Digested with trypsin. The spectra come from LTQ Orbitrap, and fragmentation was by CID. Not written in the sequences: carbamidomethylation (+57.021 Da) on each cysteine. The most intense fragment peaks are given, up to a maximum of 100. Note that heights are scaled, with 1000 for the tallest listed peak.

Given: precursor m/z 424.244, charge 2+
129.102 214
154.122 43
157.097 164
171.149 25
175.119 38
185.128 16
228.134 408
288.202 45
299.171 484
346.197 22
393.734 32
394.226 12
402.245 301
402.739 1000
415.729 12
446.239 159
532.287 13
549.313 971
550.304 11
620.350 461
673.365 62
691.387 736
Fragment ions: 549.31 y5, 299.17 b4, 228.13 internal-IGG, 402.25 y4, 446.24 b5, 673.37 b8, 288.20 y2, 175.12 y1, 185.13 b2, 532.29 y5-NH3, 415.73 p-NH3(2+)
Plausible peptides:
  AIGGFGGLR | 95%
Modified residues: none
Formula: C38H62N12O10
Share of listed intensity explained: 48%